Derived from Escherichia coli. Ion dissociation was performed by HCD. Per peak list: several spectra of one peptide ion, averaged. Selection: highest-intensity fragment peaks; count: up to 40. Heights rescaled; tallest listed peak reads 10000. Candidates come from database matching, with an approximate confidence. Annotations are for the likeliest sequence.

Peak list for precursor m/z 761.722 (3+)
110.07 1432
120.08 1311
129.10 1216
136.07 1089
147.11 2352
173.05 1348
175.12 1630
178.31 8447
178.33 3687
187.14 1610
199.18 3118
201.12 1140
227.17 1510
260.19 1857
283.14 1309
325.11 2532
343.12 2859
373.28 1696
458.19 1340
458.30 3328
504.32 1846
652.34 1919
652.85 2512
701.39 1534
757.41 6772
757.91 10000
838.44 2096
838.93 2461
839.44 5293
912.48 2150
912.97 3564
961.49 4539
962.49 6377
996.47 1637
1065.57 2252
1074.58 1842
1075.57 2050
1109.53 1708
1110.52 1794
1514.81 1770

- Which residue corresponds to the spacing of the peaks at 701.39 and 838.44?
  Subtraction gives 137.05, which matches the residue mass of histidine (H) (137.06).

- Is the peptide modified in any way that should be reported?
  The answer is no.

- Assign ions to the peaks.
  Imm-H = 110.07; Imm-F = 120.08; Imm-Y = 136.07; b2+ = 173.05; y1+ = 175.12; b4-H2O+ = 343.12; y4+ = 458.30; y11++ = 652.34; y11++ isotope = 652.85; y6+ = 701.39; y13++ = 757.41; y13++ isotope = 757.91; y7+ = 838.44; y14++ = 838.93; y15++ = 912.48; y15++ isotope = 912.97; y9+ = 1065.57; y19-H2O++ = 1075.57

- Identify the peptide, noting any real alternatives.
  DGSTVFYPLTHNLHQDGILR
Match probability: 0.99

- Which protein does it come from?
  N5-carboxyaminoimidazole ribonucleotide synthase (purK, P09029), residues 171 to 190.

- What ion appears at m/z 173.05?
  The peak at m/z 173.05 comes from b2+, that is, the first 2 residues (DG), charge 1+.

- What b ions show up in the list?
  b2.

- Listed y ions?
  y1, y4, y6, y7, y9, y11, y13, y14 and y15.